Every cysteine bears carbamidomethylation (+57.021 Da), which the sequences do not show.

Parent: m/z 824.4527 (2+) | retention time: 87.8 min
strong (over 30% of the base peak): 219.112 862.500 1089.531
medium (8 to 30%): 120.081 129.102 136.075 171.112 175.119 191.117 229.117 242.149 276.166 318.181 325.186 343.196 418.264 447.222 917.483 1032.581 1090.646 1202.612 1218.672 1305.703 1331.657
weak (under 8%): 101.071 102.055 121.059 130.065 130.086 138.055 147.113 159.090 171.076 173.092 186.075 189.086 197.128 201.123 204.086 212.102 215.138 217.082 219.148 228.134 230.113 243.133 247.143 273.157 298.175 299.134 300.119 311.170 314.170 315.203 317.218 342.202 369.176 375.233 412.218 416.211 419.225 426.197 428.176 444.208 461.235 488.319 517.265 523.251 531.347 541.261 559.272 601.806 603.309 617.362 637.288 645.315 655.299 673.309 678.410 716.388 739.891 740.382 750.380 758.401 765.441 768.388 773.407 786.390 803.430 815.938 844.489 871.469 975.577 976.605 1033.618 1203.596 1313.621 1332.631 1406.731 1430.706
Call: LGATSEGGIPSFLTGLK
Probability correct: 99%
Mods: none
Elemental formula: C74H122N18O24
Monoisotopic mass: 1646.8879 Da
Precursor error: +1.8 ppm
Species: Marchantia polymorpha
Precursor neutral mass: 1646.891 Da
Fragment ions:
ion	m/z
imm(E)	102.055
imm(F)	120.081
y1-H2O	129.102
y1-NH3	130.086
y1	147.113
int(TS-H2O)	171.076
b2	171.112
int(AT)	173.092
int(TS)	189.086
int(LT-H2O)	197.128
int(GAT-H2O)	212.102
int(LT)	215.138
int(SE)	217.082
int(GGI)	228.134
int(GAT)	230.113
b3	242.149
int(IPS)	298.175
a4	315.203
y3	317.218
b4-H2O	325.186
b4	343.196
b5-H2O	412.218
y4	418.264
int(FLTG)	419.225
y5	531.347
b6-H2O	541.261
b6	559.272
int(PSFLTG)	603.309
a8	645.315
b8-H2O	655.299
b8	673.309
y6	678.410
a9	758.401
y7	765.441
b9-H2O	768.388
b9	786.390
p-NH3++	815.938
y8-H2O	844.489
y8	862.500
y9	975.577
y12	1218.672
y13	1305.703
y14	1406.731
Apparently also in the isolation window: AFVELGDNWELVTR (2+), giving y1 175.119, b2 219.112, y2 276.166, b3 318.181, y3 375.233, b4 447.222, y4 488.319, y5 617.362, y7 917.483, y9 1089.531, y10 1202.612, y11 1331.657

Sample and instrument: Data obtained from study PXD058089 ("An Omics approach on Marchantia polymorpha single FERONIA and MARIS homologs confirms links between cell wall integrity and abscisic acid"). Sample from Marchantia polymorpha. Recorded for this sample: run type: fraction series; material: thallus with rhizoids; pooled conditions: Tak-1, Tak-2, Mpfer-1, Mpmri-1; extract: strong cation exchange fractionation; fraction: SCX fraction 7. Digestion enzyme: trypsin. Instrument and fragmentation method: Q Exactive Plus, HCD.